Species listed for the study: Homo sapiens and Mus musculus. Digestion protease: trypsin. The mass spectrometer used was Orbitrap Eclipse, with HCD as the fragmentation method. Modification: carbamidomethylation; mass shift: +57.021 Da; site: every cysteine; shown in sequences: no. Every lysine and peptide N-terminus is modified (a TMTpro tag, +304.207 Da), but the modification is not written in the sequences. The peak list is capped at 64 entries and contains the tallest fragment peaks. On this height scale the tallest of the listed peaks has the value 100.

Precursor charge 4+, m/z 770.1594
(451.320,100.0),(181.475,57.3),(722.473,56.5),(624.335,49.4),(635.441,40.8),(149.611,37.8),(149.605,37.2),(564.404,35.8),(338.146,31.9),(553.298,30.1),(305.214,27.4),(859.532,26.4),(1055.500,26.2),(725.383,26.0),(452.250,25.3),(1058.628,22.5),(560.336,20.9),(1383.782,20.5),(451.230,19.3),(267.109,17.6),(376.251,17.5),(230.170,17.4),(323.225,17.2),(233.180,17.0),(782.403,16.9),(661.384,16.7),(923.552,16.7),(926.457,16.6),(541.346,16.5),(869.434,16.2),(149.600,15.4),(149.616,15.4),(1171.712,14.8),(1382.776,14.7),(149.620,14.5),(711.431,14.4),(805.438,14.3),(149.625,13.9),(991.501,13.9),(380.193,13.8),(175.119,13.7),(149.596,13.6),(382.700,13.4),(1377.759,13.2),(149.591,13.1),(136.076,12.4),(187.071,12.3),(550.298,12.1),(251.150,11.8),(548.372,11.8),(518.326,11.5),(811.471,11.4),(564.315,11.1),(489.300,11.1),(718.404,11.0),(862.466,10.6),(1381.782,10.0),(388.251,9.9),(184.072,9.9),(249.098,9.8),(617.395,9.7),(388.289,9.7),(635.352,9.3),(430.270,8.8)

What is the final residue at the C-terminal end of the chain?
Residue: lysine (K).

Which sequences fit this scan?
M[+15.9949]TATGSGENSTVAEHLIAQHSAIK - 99%

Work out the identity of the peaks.
187.071  int. GE
249.098  int. EH-H2O
251.150  int. HL
267.109  int. EH
305.214  cleaved tag
338.146  int. AEH
380.193  int. EHL
430.270  y5^2
451.230  int. AEHL
451.320  y1
452.250  b1
489.300  b2-CH4SO
553.298  b2
560.336  b3-CH4SO
564.404  y2
624.335  b3
635.441  y3
661.384  b4-CH4SO
711.431  y10^2
718.404  b5-CH4SO
722.473  y4
725.383  b4
782.403  b5
805.438  b6-CH4SO
811.471  y12^2
859.532  y5
869.434  b6
926.457  b7
991.501  b8-CH4SO
1055.500  b8
1058.628  y7
1171.712  y8

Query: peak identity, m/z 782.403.
m/z 782.403 corresponds to b5, i.e. the first 5 residues (MTATG), charge 1+.

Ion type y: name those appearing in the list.
y1, y2, y3, y4, y5, y7, y8, y10 and y12.